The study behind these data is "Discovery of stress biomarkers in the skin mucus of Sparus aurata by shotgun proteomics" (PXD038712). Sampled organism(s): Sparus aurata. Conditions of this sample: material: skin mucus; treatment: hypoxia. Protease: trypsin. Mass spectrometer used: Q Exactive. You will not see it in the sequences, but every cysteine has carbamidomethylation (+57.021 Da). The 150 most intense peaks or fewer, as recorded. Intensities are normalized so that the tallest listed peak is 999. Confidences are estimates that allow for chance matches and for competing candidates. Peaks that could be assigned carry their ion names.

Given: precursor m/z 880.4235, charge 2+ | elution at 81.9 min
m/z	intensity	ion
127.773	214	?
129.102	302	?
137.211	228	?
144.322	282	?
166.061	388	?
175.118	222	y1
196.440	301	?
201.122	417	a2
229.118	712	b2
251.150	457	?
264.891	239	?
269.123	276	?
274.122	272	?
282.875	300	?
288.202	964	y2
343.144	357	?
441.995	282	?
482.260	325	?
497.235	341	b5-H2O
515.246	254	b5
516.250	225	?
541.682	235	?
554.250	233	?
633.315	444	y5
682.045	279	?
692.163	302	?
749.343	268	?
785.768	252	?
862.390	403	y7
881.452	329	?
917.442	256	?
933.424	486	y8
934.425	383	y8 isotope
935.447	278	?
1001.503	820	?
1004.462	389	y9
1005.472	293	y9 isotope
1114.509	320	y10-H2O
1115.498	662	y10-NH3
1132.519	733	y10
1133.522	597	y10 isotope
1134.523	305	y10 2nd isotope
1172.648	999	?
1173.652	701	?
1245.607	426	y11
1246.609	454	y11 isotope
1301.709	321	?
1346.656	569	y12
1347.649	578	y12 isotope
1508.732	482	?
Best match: DLGQTIQAANDTEDLR (confidence 99%)
Modifications: none; Chemical formula: C71H118N22O30; Theoretical neutral mass: 1758.8384 Da; Precursor error: -3.4 ppm; Share of listed intensity explained: 49%; Bonds covered: 10 of 15; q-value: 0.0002; Protein: Protein kinase C and casein kinase substrate in neurons 3 (PACSIN3, A0A671VSE8); Location: 284-299; Order not fixed by the main ion series: D1-L2, G3-Q4, N10-D11, T12-D14